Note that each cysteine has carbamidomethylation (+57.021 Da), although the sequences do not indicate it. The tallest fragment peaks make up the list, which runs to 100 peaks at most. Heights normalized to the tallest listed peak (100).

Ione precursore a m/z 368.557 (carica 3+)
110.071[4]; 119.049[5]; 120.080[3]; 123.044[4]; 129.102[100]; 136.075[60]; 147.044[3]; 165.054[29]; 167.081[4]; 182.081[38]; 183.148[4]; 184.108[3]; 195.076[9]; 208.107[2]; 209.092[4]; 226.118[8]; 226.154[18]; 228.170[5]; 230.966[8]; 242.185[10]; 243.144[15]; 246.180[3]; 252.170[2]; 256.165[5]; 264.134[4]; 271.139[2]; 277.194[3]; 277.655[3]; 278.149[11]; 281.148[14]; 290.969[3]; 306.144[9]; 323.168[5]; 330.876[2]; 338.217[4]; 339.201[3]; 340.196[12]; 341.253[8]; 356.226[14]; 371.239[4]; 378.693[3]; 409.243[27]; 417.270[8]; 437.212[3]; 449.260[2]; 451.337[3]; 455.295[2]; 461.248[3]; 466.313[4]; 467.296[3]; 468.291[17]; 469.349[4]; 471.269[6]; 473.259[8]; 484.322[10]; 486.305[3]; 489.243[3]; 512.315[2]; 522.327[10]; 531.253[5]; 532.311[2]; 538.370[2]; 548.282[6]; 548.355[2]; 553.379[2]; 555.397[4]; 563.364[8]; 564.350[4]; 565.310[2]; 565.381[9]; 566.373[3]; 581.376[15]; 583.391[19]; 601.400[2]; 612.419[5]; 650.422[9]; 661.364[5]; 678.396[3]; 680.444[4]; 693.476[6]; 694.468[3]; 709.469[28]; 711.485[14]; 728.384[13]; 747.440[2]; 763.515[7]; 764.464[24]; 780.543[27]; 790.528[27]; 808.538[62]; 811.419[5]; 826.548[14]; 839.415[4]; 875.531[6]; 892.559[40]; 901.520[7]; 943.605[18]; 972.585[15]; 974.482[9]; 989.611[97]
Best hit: NPKNKIKVY (0.99)
Modifications: none
Explained intensity: 43%
Cleavages seen: 8 of 8
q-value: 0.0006
From protein: Exostosin-2 (EXT2, Q93063)
Neutral mass: 1102.649 Da
Order taken from the database: none
Annotation:
136.075 → immonium Y
182.081 → y1+
184.108 → a2+
195.076 → b2-NH3+
281.148 → y2+
323.168 → b3-NH3+
340.196 → b3+
341.253 → internal IKV
356.226 → internal NKI
371.239 → internal KNK
409.243 → y3+
437.212 → b4-NH3+
468.291 → internal PKNK
469.349 → internal KIKV
484.322 → internal KNKI
522.327 → y4+
565.310 → b5-NH3+
581.376 → internal PKNKI
650.422 → y5+
678.396 → b6-NH3+
709.469 → internal PKNKIK
747.440 → y6-NH3+
764.464 → y6+
875.531 → y7-NH3+
892.559 → y7+
972.585 → y8-NH3+
989.611 → y8+

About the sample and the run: Conditions of this sample: organism: Homo sapiens infected with Mycobacterium bovis BCG; strain: THP-1; material: macrophage-like cells (PMA-differentiated); treatment: infection with BCG-GFP; extract: HLA class I-bound peptides (W6/32 immunoprecipitation); fraction: pooled even HPLC fractions. The peptides under study were measured in the absence of a protease digestion step. What were the spectra measured on? Orbitrap Fusion Lumos.